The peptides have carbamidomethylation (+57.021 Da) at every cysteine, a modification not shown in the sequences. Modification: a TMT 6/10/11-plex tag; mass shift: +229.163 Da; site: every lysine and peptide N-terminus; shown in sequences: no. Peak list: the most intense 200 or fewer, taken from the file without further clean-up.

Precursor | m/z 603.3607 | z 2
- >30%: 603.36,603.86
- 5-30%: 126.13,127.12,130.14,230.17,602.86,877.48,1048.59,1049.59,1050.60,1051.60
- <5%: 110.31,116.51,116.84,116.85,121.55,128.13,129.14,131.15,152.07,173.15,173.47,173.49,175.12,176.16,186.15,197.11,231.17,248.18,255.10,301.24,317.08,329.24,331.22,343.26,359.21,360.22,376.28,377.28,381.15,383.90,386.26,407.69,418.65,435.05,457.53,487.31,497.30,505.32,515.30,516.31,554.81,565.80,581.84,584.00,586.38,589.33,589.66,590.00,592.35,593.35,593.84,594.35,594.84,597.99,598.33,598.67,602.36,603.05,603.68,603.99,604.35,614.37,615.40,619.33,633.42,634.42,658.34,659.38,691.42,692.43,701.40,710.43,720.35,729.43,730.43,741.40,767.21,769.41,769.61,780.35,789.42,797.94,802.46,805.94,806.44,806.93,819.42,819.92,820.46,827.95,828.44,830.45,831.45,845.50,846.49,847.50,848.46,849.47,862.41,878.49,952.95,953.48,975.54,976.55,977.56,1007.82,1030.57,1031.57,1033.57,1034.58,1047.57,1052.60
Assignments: y1 +K at 376.28, y2 +E at 505.32, y3 +S at 592.35, y4 +V at 691.42, y5 +E at 820.46, y6 +G at 877.48, b1 +V at 329.24, b2 +G at 386.26, b3 +E at 515.30, b4 +V at 614.37, b5 +S at 701.40, b6 +E at 830.45, y5-18 at 802.46, b3-18 at 497.30, a1 at 301.24, a3 at 487.31, a4 at 586.38, prec-18^2 at 594.35, prec^2 at 603.36, tag ion at 230.17, reporter ion at 126.13, reporter ion at 127.12, reporter ion at 128.13, reporter ion at 129.14, reporter ion at 130.14, reporter ion at 131.15, tag ion+i at 231.17, y1+i at 377.28, b3+i at 516.31, y3+i at 593.35, prec^2+i at 603.86, y6+i at 878.49
Ranked matches:
* VGEVSEK (99%)
Elemental formula: C47[13C]8H94N10[15N]2O17 | Calculated mass: 1204.7069 Da | Explained intensity: 67% | Bonds covered: 6 of 6 | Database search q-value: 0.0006 | Protein match: Phospholipid-transporting ATPase (CHLRE_12g536000v5, A0A2K3D560) | Position in protein: 663-669 | Species: Chlamydomonas reinhardtii | Neutral mass: 1204.707 Da | Stretches of unproven order: none

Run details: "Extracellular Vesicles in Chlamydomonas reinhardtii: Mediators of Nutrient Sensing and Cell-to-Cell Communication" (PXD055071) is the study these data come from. Material from Chlamydomonas reinhardtii was analysed. Experimental condition: material: extracellular vesicles from culture medium. Peptides were generated by digestion with trypsin. Recorded with HCD fragmentation (instrument: Orbitrap Fusion).